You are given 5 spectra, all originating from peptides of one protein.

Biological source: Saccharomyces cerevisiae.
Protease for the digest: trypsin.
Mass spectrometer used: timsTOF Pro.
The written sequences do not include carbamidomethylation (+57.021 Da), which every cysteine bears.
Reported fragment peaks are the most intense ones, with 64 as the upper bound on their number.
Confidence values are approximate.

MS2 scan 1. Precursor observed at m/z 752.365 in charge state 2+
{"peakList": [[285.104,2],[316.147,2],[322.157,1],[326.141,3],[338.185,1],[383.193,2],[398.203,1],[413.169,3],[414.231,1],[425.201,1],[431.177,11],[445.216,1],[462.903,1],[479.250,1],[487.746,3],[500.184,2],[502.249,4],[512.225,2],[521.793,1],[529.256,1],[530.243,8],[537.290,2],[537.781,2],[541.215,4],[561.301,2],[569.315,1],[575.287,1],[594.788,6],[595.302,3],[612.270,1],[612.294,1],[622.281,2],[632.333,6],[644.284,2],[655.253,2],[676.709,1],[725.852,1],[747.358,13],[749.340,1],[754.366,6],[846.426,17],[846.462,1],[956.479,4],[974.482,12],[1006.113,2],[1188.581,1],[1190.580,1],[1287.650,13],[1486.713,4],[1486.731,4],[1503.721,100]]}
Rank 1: SEVDVQVDAEEKR
Estimated confidence: very strong
Matched peaks: 561.301 (y4), 632.333 (y5), 747.358 (y6), 846.426 (y7), 974.482 (y8), 487.746 (y8(2+)), 537.290 (y9(2+)), 1188.581 (y10), 594.788 (y10(2+)), 1287.650 (y11), 316.147 (b3), 431.177 (b4), 530.243 (b5), 956.479 (y8-H2O), 413.169 (b4-H2O), 512.225 (b5-H2O), 502.249 (a5), 1503.721 (p)

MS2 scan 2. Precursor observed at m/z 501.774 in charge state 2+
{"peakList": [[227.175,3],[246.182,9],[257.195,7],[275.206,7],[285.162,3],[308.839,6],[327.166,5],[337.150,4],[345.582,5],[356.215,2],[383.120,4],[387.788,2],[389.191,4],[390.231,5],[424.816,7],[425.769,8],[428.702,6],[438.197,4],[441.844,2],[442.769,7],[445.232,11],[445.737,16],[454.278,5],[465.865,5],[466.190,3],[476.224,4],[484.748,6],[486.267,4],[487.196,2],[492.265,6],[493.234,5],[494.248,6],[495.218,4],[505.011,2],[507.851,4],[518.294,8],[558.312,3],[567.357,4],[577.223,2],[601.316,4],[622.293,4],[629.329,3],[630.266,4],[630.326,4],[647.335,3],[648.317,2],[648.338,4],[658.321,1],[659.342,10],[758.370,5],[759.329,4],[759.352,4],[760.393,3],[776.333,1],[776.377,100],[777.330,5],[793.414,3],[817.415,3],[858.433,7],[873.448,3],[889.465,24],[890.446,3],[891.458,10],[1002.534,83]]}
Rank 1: LIEEQDKK
Estimated confidence: very strong
Matched peaks: 275.206 (y2), 390.231 (y3), 518.294 (y4), 647.335 (y5), 776.377 (y6), 889.465 (y7), 445.232 (y7(2+)), 227.175 (b2), 356.215 (b3), 257.195 (y2-H2O), 629.329 (y5-H2O), 758.370 (y6-H2O), 759.352 (y6-NH3)

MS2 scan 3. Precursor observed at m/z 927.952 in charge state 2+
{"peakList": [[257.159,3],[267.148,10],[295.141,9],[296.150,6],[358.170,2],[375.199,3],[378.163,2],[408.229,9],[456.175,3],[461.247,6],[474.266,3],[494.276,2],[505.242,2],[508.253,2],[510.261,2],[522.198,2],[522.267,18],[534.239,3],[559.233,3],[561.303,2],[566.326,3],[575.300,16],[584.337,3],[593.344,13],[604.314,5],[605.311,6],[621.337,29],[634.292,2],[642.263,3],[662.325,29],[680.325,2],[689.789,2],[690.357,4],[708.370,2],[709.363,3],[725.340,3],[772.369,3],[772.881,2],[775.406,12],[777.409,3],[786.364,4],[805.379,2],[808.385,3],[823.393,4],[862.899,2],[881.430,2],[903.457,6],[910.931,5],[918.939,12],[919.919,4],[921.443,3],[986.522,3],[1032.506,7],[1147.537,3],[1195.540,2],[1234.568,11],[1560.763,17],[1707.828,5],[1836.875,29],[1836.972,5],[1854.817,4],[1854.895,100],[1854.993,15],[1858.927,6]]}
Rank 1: FFLNVSDEQLSNWQK
Estimated confidence: very strong
Matched peaks: 461.247 (y3), 575.300 (y4), 662.325 (y5), 775.406 (y6), 903.457 (y7), 1032.506 (y8), 1147.537 (y9), 1234.568 (y10), 1560.763 (y13), 1707.828 (y14), 295.141 (b2), 408.229 (b3), 522.267 (b4), 621.337 (b5), 708.370 (b6), 823.393 (b7), 257.159 (y2-H2O), 508.253 (y8-NH3(2+)), 772.369 (y13-NH3(2+)), 505.242 (b4-NH3), 604.314 (b5-NH3), 690.357 (b6-H2O), 805.379 (b7-H2O), 267.148 (a2), 494.276 (a4), 593.344 (a5), 918.939 (p-H2O(2+)), 1854.895 (p), 375.199 (FLN internal), 474.266 (FLNV internal)

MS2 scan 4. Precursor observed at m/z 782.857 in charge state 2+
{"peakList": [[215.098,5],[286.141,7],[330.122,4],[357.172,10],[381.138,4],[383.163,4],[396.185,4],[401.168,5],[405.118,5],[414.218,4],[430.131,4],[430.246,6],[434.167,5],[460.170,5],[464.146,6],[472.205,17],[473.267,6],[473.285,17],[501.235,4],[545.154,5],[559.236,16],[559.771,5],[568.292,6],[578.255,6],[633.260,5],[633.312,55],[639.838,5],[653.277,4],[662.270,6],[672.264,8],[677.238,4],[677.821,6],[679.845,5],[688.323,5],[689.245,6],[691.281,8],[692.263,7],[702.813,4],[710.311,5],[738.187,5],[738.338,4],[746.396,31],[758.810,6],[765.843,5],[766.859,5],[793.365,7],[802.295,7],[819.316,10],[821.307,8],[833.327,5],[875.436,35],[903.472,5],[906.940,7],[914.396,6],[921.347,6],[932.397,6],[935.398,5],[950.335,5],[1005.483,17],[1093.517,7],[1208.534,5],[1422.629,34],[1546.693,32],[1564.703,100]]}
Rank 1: AAVDDSMELCGQIR
Estimated confidence: very strong
Matched peaks: 473.285 (y4), 633.312 (y5), 746.396 (y6), 875.436 (y7), 1093.517 (y9), 1208.534 (y10), 1422.629 (y12), 357.172 (b4), 472.205 (b5), 559.236 (b6), 819.316 (b8), 932.397 (b9), 653.277 (y11-H2O(2+)), 702.813 (y12-H2O(2+)), 738.338 (y13-H2O(2+)), 672.264 (b7-H2O), 914.396 (b9-H2O), 1564.703 (p), 286.141 (AVD internal), 401.168 (AVDD internal)

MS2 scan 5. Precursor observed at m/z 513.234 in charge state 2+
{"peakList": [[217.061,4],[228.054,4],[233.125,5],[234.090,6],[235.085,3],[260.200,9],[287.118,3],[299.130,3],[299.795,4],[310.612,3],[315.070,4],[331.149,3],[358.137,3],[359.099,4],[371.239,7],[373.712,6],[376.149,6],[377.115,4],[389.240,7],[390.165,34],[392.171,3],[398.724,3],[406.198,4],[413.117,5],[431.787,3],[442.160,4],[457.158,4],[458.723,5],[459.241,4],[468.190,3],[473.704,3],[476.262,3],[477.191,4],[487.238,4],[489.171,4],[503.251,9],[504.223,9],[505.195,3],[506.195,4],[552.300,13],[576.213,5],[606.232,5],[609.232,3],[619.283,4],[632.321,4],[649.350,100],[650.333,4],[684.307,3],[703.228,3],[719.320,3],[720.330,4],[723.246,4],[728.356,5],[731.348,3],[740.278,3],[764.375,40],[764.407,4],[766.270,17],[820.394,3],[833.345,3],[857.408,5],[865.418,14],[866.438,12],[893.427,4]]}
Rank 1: CTDPYELK
Estimated confidence: very strong
Matched peaks: 260.200 (y2), 389.240 (y3), 552.300 (y4), 649.350 (y5), 764.375 (y6), 865.418 (y7), 377.115 (b3), 766.270 (b6), 632.321 (y5-NH3), 359.099 (b3-H2O), 234.090 (a2), 504.223 (p-H2O(2+)), 376.149 (DPY internal), 390.165 (PYE internal), 406.198 (YEL internal), 503.251 (PYEL internal)

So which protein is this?
Imitation switch two complex protein 1 (ITC1, P53125).

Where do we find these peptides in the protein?
CTDPYELK (459-466), AAVDDSMELCGQIR (759-772), LIEEQDKK (840-847), FFLNVSDEQLSNWQK (928-942), SEVDVQVDAEEKR (1103-1115).

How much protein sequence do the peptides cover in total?
Residues covered: 58; residues in the protein: 1264; coverage: 5%.